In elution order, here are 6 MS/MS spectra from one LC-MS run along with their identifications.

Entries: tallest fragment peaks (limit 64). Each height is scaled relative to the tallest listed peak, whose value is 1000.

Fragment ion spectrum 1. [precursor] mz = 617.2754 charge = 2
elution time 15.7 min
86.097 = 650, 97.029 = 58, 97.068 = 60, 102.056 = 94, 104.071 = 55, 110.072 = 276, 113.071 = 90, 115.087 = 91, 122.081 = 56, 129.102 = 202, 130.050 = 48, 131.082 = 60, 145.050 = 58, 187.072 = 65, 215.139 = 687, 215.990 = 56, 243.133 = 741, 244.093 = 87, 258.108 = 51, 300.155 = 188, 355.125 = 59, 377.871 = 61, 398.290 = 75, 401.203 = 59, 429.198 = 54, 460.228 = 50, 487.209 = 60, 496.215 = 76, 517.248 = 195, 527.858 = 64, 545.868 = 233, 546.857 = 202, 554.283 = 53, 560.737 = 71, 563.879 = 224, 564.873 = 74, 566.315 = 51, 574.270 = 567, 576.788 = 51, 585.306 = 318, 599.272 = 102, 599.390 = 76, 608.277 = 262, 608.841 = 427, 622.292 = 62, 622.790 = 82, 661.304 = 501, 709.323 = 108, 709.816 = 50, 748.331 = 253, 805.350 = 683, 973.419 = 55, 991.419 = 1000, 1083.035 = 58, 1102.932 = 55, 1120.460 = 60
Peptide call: LEGEGSSGGGGRGGG (0.99)
Annotation:
86.097 = 650 = imm(L/I), 97.029 = 58 = ?, 97.068 = 60 = ?, 102.056 = 94 = imm(E), 104.071 = 55 = ?, 110.072 = 276 = ?, 113.071 = 90 = ?, 115.087 = 91 = ?, 122.081 = 56 = ?, 129.102 = 202 = ?, 130.050 = 48 = ?, 131.082 = 60 = ?, 145.050 = 58 = ?, 187.072 = 65 = int(EG), 215.139 = 687 = a2, 215.990 = 56 = ?, 243.133 = 741 = b2, 244.093 = 87 = int(GEG), 258.108 = 51 = ?, 300.155 = 188 = b3, 355.125 = 59 = ?, 377.871 = 61 = ?, 398.290 = 75 = ?, 401.203 = 59 = a4, 429.198 = 54 = b4, 460.228 = 50 = y6, 487.209 = 60 = y13-H2O 2+, 496.215 = 76 = y13 2+, 517.248 = 195 = y7, 527.858 = 64 = ?, 545.868 = 233 = ?, 546.857 = 202 = ?, 554.283 = 53 = ?, 560.737 = 71 = y14 2+, 563.879 = 224 = ?, 564.873 = 74 = ?, 566.315 = 51 = ?, 574.270 = 567 = y8, 576.788 = 51 = ?, 585.306 = 318 = ?, 599.272 = 102 = ?, 599.390 = 76 = ?, 608.277 = 262 = p-H2O 2+, 608.841 = 427 = ?, 622.292 = 62 = ?, 622.790 = 82 = ?, 661.304 = 501 = y9, 709.323 = 108 = ?, 709.816 = 50 = ?, 748.331 = 253 = y10, 805.350 = 683 = y11, 973.419 = 55 = y13-H2O, 991.419 = 1000 = y13, 1083.035 = 58 = ?, 1102.932 = 55 = ?, 1120.460 = 60 = y14

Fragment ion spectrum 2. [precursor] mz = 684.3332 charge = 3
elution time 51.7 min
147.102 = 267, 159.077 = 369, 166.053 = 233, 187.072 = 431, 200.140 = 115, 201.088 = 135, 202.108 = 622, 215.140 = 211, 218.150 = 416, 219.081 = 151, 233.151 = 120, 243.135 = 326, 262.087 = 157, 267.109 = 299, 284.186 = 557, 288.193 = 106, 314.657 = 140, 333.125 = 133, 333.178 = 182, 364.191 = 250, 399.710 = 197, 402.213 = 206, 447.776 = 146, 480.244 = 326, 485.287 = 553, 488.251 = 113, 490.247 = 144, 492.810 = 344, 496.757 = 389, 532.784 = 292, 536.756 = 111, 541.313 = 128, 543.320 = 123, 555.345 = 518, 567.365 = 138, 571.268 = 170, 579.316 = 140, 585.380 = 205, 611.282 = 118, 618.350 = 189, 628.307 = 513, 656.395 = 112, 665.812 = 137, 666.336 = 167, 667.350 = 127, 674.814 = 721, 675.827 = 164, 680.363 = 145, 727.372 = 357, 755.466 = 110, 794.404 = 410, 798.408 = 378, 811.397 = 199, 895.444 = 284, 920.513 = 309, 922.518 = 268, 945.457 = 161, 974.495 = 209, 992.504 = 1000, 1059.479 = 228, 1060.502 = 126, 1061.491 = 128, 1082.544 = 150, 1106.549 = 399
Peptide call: DAAKNQVAM(+15.99)NPTNTVFDAK (0.99)
Annotation:
147.102 = 267 = ?, 159.077 = 369 = a2, 166.053 = 233 = ?, 187.072 = 431 = b2, 200.140 = 115 = y2-H2O, 201.088 = 135 = ?, 202.108 = 622 = ?, 215.140 = 211 = ?, 218.150 = 416 = y2, 219.081 = 151 = int(AM(+15.99)), 233.151 = 120 = ?, 243.135 = 326 = ?, 262.087 = 157 = int(M(+15.99)N), 267.109 = 299 = ?, 284.186 = 557 = ?, 288.193 = 106 = ?, 314.657 = 140 = b6 2+, 333.125 = 133 = int(AM(+15.99)N), 333.178 = 182 = y3, 364.191 = 250 = b7 2+, 399.710 = 197 = b8 2+, 402.213 = 206 = ?, 447.776 = 146 = ?, 480.244 = 326 = y4, 485.287 = 553 = ?, 488.251 = 113 = y9-NH3 2+, 490.247 = 144 = ?, 492.810 = 344 = ?, 496.757 = 389 = y9 2+, 532.784 = 292 = ?, 536.756 = 111 = ?, 541.313 = 128 = ?, 543.320 = 123 = ?, 555.345 = 518 = ?, 567.365 = 138 = ?, 571.268 = 170 = ?, 579.316 = 140 = y5, 585.380 = 205 = ?, 611.282 = 118 = b6-NH3, 618.350 = 189 = ?, 628.307 = 513 = b6, 656.395 = 112 = ?, 665.812 = 137 = ?, 666.336 = 167 = ?, 667.350 = 127 = ?, 674.814 = 721 = ?, 675.827 = 164 = ?, 680.363 = 145 = y6, 727.372 = 357 = b7, 755.466 = 110 = ?, 794.404 = 410 = y7, 798.408 = 378 = b8, 811.397 = 199 = ?, 895.444 = 284 = y8, 920.513 = 309 = ?, 922.518 = 268 = ?, 945.457 = 161 = b9, 974.495 = 209 = y9-H2O, 992.504 = 1000 = y9, 1059.479 = 228 = b10, 1060.502 = 126 = ?, 1061.491 = 128 = ?, 1082.544 = 150 = ?, 1106.549 = 399 = y10

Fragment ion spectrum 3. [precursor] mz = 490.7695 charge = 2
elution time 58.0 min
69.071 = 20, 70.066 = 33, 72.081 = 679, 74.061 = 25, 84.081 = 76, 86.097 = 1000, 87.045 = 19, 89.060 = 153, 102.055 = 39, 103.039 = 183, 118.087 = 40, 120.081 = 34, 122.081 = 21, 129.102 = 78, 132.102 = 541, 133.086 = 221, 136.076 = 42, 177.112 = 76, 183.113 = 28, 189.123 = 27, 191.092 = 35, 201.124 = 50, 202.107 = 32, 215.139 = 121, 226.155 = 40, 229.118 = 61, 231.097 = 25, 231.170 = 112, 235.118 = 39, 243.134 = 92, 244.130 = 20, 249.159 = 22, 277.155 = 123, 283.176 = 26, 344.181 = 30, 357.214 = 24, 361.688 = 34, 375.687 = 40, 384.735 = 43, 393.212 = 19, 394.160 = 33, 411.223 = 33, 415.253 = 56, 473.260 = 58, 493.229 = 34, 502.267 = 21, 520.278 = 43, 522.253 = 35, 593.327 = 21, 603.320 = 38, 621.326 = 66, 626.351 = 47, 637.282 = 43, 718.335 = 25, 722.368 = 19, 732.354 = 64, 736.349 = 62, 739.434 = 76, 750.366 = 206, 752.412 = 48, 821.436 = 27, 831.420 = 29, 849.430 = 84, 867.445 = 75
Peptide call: IDKYTEVL (0.99)
Annotation:
69.071 = 20 = ?, 70.066 = 33 = ?, 72.081 = 679 = imm(V), 74.061 = 25 = imm(T), 84.081 = 76 = imm(K-NH3), 86.097 = 1000 = imm(L/I), 87.045 = 19 = ?, 89.060 = 153 = ?, 102.055 = 39 = imm(E), 103.039 = 183 = ?, 118.087 = 40 = ?, 120.081 = 34 = ?, 122.081 = 21 = ?, 129.102 = 78 = ?, 132.102 = 541 = y1, 133.086 = 221 = ?, 136.076 = 42 = imm(Y), 177.112 = 76 = ?, 183.113 = 28 = ?, 189.123 = 27 = ?, 191.092 = 35 = ?, 201.124 = 50 = a2, 202.107 = 32 = ?, 215.139 = 121 = ?, 226.155 = 40 = ?, 229.118 = 61 = b2, 231.097 = 25 = int(TE), 231.170 = 112 = y2, 235.118 = 39 = ?, 243.134 = 92 = ?, 244.130 = 20 = int(DK), 249.159 = 22 = ?, 277.155 = 123 = ?, 283.176 = 26 = ?, 344.181 = 30 = ?, 357.214 = 24 = b3, 361.688 = 34 = ?, 375.687 = 40 = b6 2+, 384.735 = 43 = ?, 393.212 = 19 = int(KYT), 394.160 = 33 = int(YTE), 411.223 = 33 = ?, 415.253 = 56 = ?, 473.260 = 58 = ?, 493.229 = 34 = int(YTEV), 502.267 = 21 = b4-H2O, 520.278 = 43 = b4, 522.253 = 35 = int(KYTE), 593.327 = 21 = a5, 603.320 = 38 = b5-H2O, 621.326 = 66 = b5, 626.351 = 47 = ?, 637.282 = 43 = ?, 718.335 = 25 = ?, 722.368 = 19 = a6, 732.354 = 64 = b6-H2O, 736.349 = 62 = ?, 739.434 = 76 = ?, 750.366 = 206 = b6, 752.412 = 48 = y6, 821.436 = 27 = a7, 831.420 = 29 = b7-H2O, 849.430 = 84 = b7, 867.445 = 75 = y7

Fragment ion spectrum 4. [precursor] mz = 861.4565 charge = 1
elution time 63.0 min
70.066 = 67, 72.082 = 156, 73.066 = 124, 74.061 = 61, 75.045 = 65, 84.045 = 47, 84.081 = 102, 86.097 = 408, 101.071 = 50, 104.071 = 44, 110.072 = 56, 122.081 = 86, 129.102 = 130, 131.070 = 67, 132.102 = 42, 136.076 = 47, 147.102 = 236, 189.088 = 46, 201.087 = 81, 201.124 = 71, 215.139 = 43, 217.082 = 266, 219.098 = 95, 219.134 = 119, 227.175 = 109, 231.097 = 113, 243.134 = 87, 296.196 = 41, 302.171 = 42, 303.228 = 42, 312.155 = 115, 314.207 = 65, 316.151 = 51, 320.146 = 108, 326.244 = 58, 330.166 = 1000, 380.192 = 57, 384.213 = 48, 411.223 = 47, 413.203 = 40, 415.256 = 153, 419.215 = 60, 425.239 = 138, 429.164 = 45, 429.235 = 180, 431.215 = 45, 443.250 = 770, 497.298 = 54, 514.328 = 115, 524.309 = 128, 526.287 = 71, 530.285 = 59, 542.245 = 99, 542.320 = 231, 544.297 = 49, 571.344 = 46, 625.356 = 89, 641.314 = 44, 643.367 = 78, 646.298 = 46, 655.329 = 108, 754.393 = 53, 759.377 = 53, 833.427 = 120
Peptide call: SELLVTEA (0.90)
Annotation:
70.066 = 67 = ?, 72.082 = 156 = imm(V), 73.066 = 124 = ?, 74.061 = 61 = imm(T), 75.045 = 65 = ?, 84.045 = 47 = imm(E-H2O), 84.081 = 102 = ?, 86.097 = 408 = imm(L/I), 101.071 = 50 = ?, 104.071 = 44 = ?, 110.072 = 56 = ?, 122.081 = 86 = ?, 129.102 = 130 = ?, 131.070 = 67 = ?, 132.102 = 42 = ?, 136.076 = 47 = ?, 147.102 = 236 = ?, 189.088 = 46 = a2, 201.087 = 81 = y2-H2O, 201.124 = 71 = int(VT), 215.139 = 43 = int(EL-CO), 217.082 = 266 = b2, 219.098 = 95 = y2, 219.134 = 119 = ?, 227.175 = 109 = int(LL), 231.097 = 113 = int(TE), 243.134 = 87 = int(EL), 296.196 = 41 = int(LVT-H2O), 302.171 = 42 = a3, 303.228 = 42 = ?, 312.155 = 115 = ?, 314.207 = 65 = int(LVT), 316.151 = 51 = ?, 320.146 = 108 = y3, 326.244 = 58 = int(LLV), 330.166 = 1000 = b3, 380.192 = 57 = ?, 384.213 = 48 = ?, 411.223 = 47 = ?, 413.203 = 40 = ?, 415.256 = 153 = a4, 419.215 = 60 = y4, 425.239 = 138 = b4-H2O, 429.164 = 45 = ?, 429.235 = 180 = ?, 431.215 = 45 = ?, 443.250 = 770 = b4, 497.298 = 54 = ?, 514.328 = 115 = a5, 524.309 = 128 = b5-H2O, 526.287 = 71 = ?, 530.285 = 59 = ?, 542.245 = 99 = ?, 542.320 = 231 = b5, 544.297 = 49 = ?, 571.344 = 46 = ?, 625.356 = 89 = b6-H2O, 641.314 = 44 = ?, 643.367 = 78 = b6, 646.298 = 46 = ?, 655.329 = 108 = ?, 754.393 = 53 = b7-H2O, 759.377 = 53 = ?, 833.427 = 120 = ?

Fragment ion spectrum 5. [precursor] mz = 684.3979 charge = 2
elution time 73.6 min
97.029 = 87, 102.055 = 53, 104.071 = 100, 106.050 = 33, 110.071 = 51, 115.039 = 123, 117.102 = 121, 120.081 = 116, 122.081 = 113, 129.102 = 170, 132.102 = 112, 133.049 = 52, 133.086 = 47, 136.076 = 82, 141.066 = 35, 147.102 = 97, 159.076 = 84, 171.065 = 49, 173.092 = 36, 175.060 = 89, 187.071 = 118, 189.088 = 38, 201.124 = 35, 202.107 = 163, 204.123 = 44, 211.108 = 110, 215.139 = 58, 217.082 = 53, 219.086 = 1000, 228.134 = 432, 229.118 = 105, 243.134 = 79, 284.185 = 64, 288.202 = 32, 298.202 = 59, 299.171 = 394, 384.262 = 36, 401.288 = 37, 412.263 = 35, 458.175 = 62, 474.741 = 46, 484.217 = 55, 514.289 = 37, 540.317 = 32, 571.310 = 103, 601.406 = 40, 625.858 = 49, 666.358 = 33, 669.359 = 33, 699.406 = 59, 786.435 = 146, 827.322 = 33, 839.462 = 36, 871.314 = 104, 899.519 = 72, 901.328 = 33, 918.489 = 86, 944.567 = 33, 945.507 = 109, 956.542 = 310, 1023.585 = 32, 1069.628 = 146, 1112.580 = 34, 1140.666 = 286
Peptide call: VQALGLSKGPGLEV (0.99)
Annotation:
97.029 = 87 = ?, 102.055 = 53 = imm(E), 104.071 = 100 = ?, 106.050 = 33 = ?, 110.071 = 51 = ?, 115.039 = 123 = ?, 117.102 = 121 = ?, 120.081 = 116 = ?, 122.081 = 113 = ?, 129.102 = 170 = ?, 132.102 = 112 = ?, 133.049 = 52 = ?, 133.086 = 47 = ?, 136.076 = 82 = ?, 141.066 = 35 = ?, 147.102 = 97 = ?, 159.076 = 84 = ?, 171.065 = 49 = ?, 173.092 = 36 = ?, 175.060 = 89 = ?, 187.071 = 118 = ?, 189.088 = 38 = ?, 201.124 = 35 = ?, 202.107 = 163 = ?, 204.123 = 44 = ?, 211.108 = 110 = b2-NH3, 215.139 = 58 = ?, 217.082 = 53 = ?, 219.086 = 1000 = ?, 228.134 = 432 = b2, 229.118 = 105 = y2-H2O, 243.134 = 79 = ?, 284.185 = 64 = ?, 288.202 = 32 = ?, 298.202 = 59 = ?, 299.171 = 394 = b3, 384.262 = 36 = ?, 401.288 = 37 = ?, 412.263 = 35 = ?, 458.175 = 62 = ?, 474.741 = 46 = ?, 484.217 = 55 = ?, 514.289 = 37 = y5, 540.317 = 32 = ?, 571.310 = 103 = y6, 601.406 = 40 = ?, 625.858 = 49 = b13 2+, 666.358 = 33 = ?, 669.359 = 33 = ?, 699.406 = 59 = y7, 786.435 = 146 = y8, 827.322 = 33 = ?, 839.462 = 36 = ?, 871.314 = 104 = ?, 899.519 = 72 = y9, 901.328 = 33 = ?, 918.489 = 86 = ?, 944.567 = 33 = ?, 945.507 = 109 = ?, 956.542 = 310 = y10, 1023.585 = 32 = ?, 1069.628 = 146 = y11, 1112.580 = 34 = ?, 1140.666 = 286 = y12

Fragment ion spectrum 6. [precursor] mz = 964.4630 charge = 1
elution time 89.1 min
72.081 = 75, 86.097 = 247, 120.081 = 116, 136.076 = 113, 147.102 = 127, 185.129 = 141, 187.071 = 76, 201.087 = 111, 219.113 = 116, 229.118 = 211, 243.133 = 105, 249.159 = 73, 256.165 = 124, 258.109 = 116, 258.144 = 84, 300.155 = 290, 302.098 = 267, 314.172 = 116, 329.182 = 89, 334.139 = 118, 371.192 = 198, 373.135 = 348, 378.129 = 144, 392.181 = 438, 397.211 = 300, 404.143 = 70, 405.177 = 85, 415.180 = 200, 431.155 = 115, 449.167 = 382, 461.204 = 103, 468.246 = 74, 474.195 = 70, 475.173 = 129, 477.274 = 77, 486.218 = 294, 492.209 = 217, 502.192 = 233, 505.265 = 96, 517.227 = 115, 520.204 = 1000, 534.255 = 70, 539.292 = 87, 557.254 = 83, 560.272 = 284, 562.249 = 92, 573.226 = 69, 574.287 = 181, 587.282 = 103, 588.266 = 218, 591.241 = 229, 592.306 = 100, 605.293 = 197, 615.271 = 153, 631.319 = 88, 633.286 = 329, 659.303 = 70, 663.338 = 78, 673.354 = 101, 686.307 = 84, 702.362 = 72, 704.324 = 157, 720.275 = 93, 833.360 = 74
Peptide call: AFDDAIAEL (0.95)
Annotation:
72.081 = 75 = ?, 86.097 = 247 = imm(L/I), 120.081 = 116 = imm(F), 136.076 = 113 = ?, 147.102 = 127 = ?, 185.129 = 141 = ?, 187.071 = 76 = ?, 201.087 = 111 = ?, 219.113 = 116 = b2, 229.118 = 211 = ?, 243.133 = 105 = y2-H2O, 249.159 = 73 = ?, 256.165 = 124 = int(AIA), 258.109 = 116 = ?, 258.144 = 84 = ?, 300.155 = 290 = int(DAI), 302.098 = 267 = int(DDA), 314.172 = 116 = y3-H2O, 329.182 = 89 = ?, 334.139 = 118 = b3, 371.192 = 198 = int(DAIA), 373.135 = 348 = ?, 378.129 = 144 = int(FDD), 392.181 = 438 = ?, 397.211 = 300 = ?, 404.143 = 70 = ?, 405.177 = 85 = ?, 415.180 = 200 = int(DDAI), 431.155 = 115 = b4-H2O, 449.167 = 382 = b4, 461.204 = 103 = ?, 468.246 = 74 = ?, 474.195 = 70 = ?, 475.173 = 129 = ?, 477.274 = 77 = ?, 486.218 = 294 = ?, 492.209 = 217 = a5, 502.192 = 233 = b5-H2O, 505.265 = 96 = ?, 517.227 = 115 = ?, 520.204 = 1000 = b5, 534.255 = 70 = ?, 539.292 = 87 = ?, 557.254 = 83 = ?, 560.272 = 284 = ?, 562.249 = 92 = ?, 573.226 = 69 = ?, 574.287 = 181 = ?, 587.282 = 103 = ?, 588.266 = 218 = ?, 591.241 = 229 = ?, 592.306 = 100 = ?, 605.293 = 197 = a6, 615.271 = 153 = b6-H2O, 631.319 = 88 = ?, 633.286 = 329 = b6, 659.303 = 70 = ?, 663.338 = 78 = ?, 673.354 = 101 = ?, 686.307 = 84 = b7-H2O, 702.362 = 72 = ?, 704.324 = 157 = b7, 720.275 = 93 = ?, 833.360 = 74 = b8

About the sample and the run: Origin (species): Homo sapiens. Undigested sample; no protease applied. Instrument: Q Exactive; fragmentation: HCD.